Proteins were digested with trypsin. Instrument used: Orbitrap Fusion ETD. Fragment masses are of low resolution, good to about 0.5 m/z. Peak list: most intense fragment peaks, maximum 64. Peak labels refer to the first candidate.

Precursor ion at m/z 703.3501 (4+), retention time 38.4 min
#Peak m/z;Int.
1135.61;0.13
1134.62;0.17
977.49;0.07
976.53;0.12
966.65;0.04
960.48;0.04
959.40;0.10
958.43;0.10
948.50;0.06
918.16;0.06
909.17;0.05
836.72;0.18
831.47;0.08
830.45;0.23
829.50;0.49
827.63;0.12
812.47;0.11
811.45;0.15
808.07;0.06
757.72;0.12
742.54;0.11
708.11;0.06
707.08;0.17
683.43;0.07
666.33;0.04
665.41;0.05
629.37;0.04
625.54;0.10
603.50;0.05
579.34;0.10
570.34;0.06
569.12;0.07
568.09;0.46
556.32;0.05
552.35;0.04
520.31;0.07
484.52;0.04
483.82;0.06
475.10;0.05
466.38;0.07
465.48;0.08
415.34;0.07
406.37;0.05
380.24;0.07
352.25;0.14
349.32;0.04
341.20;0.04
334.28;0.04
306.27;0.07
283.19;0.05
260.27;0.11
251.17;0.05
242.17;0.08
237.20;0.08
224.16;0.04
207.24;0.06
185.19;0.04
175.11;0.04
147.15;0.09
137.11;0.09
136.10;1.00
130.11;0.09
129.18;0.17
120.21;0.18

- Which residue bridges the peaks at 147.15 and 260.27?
  The step is 113.12; leucine or isoleucine (L/I) has residue mass 113.08 and matches it.

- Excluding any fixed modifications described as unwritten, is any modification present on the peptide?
  No, there is none to report.

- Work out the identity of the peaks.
  136.10	imm. Y
829.50	y7 or b7
568.09	y10²⁺
120.21	imm. F
836.72	y15²⁺
129.18	y1-H2O
1134.62	y10
707.08	y12²⁺
811.45	b7-H2O or y7-H2O
352.25	b3
1135.61	y10 13C
976.53	b8
757.72	y13²⁺
827.63	y15-H2O²⁺
742.54	b6
260.27	y2
625.54	y11²⁺
579.34	b5
958.43	b8-H2O
147.15	y1
242.17	y2-H2O
977.49	b8 13C
808.07	y14²⁺
918.16	y16²⁺
483.82	y8²⁺
603.50	y5
966.65	y8
334.28	b3-H2O

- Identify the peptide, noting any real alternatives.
    LTHLNYSFYGTTYDPAHPENTKLK (confident, 99%)

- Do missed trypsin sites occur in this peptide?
  The sequence shows 1: after K22.

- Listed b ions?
  b3, b5, b6 and b8.

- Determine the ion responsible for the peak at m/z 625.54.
  m/z 625.54, ion y11²⁺, the last 11 residues (DPAHPENTKLK), charge 2+.